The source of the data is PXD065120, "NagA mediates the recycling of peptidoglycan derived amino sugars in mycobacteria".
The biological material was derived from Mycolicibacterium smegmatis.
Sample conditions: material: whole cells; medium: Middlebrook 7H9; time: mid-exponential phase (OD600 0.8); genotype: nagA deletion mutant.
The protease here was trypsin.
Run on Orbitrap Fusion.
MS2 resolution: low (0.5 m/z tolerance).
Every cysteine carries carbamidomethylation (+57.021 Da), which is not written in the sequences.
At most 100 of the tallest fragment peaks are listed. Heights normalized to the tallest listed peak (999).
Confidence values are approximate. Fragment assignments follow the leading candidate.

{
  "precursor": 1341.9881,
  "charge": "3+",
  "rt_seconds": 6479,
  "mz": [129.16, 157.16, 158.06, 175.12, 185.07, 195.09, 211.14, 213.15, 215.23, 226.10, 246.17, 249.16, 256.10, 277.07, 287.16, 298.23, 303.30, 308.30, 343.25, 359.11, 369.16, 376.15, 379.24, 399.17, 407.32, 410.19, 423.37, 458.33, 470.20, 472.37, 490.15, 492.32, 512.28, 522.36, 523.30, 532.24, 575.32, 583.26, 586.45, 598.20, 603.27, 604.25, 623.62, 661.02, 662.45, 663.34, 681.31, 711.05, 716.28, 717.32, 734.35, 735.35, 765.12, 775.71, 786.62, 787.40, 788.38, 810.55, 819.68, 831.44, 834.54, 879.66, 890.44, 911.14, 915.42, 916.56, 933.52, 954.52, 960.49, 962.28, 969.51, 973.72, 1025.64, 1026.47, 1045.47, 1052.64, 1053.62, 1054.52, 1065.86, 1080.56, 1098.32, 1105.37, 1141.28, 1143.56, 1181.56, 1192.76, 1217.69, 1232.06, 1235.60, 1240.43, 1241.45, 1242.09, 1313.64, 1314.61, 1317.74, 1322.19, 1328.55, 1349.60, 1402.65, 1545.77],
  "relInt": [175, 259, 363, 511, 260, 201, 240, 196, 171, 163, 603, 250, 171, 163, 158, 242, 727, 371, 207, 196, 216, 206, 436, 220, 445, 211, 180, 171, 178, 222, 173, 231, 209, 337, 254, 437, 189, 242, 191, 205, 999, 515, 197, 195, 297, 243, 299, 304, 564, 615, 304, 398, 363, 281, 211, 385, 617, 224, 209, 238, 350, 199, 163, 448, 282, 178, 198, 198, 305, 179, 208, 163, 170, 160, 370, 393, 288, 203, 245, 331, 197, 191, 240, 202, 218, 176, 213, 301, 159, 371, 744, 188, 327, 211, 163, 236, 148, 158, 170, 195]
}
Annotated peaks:
175.12 y1 +R
246.17 y2 +A
735.35 y7
834.54 y8 +V
933.52 y9 +V
1080.56 y10 +F
1181.56 y11 +T
1328.55 y12 +F
786.62 y14++ +KD
1322.19 y24++
277.07 b2 +EF
376.15 b3 +V
734.35 b7
962.28 b9 +ID
157.16 y1-H2O
158.06 y1-NH3
716.28 b7-H2O
249.16 a2
Possible peptides:
1. EFVDDGAIDPDHASPLLVSVFLDKDFTFVVSSEADAR (confidence 90%)
Formula: C181H271N43O61 | Calculated monoisotopic mass: 4022.9426 Da | Mass error: -0.0 ppm | Share of listed intensity explained: 20% | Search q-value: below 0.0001 | Protein: Fatty acid synthase (MSMEI_4637, I7GCU8) | Position in protein: 2542-2578 | Protein's organism: Mycolicibacterium smegmatis | Observed mass: 4022.942 Da